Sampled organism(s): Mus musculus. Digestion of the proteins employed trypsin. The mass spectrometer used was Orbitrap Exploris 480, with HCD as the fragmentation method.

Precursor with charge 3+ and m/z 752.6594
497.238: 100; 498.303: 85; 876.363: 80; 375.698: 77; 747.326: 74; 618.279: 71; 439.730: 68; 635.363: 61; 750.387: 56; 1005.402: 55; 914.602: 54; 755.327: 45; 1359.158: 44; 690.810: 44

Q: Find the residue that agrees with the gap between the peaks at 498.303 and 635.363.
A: Observed difference: 137.060. Matching residue: histidine (H). Residue mass: 137.059.

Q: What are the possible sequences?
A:
1. RDLIHDQDEEEEEEEGQR (prob. 99%)

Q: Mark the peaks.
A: 375.698 is b6 2+; 439.730 is b7 2+; 497.238 is b8 2+; 498.303 is b4; 618.279 is y5; 635.363 is b5; 690.810 is b11 2+; 747.326 is y6; 750.387 is b6; 755.327 is b12 2+; 876.363 is y7; 1005.402 is y8

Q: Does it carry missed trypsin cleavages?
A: Missed after R1; count 1.

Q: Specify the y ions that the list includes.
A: y5, y6, y7 and y8.

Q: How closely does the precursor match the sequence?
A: The theoretical m/z is 752.6598, which gives an error of -0.5 ppm.

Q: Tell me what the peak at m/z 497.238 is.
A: The peak at m/z 497.238 is the ion b8 2+, which here means the first 8 residues (RDLIHDQD), charge 2+.